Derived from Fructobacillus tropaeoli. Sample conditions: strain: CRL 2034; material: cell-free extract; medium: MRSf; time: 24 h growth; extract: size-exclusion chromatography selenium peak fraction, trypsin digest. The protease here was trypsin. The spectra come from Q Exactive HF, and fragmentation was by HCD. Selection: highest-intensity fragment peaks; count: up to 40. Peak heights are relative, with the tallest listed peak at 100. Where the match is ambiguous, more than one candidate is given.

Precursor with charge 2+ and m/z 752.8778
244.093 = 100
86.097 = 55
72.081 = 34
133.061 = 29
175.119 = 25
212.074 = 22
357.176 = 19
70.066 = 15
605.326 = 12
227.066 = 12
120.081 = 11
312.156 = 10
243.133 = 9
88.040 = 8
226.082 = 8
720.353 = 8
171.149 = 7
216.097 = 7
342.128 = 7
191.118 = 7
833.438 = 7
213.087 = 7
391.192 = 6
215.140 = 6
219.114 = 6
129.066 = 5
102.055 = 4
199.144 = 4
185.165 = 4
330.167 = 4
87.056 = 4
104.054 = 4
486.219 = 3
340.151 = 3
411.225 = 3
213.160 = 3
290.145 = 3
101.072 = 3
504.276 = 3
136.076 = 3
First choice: DQLESVLDTLTDR (0.99)
Mods: none
Molecular formula: C62H105N17O26
Calculated mass: 1503.7417 Da
Error: -0.4 ppm
Cleavages seen: 10 of 12
Ions assigned: 244.09 (b2+) | 86.10 (L/I immonium) | 72.08 (V immonium) | 175.12 (y1+) | 357.18 (b3+) | 605.33 (y5+) | 227.07 (b2-NH3+) | 312.16 (LES-H2O internal) | 243.13 (LE internal) | 88.04 (a1+) | 226.08 (b2-H2O+) | 720.35 (y6+) | 216.10 (a2+) | 833.44 (y7+) | 391.19 (y3+) | 215.14 (TL internal) | 102.06 (E immonium) | 185.17 (VL-CO internal) | 330.17 (LES internal) | 486.22 (b4+) | 340.15 (b3-NH3+) | 213.16 (VL internal) | 290.15 (y2+) | 101.07 (Q immonium) | 504.28 (y4+)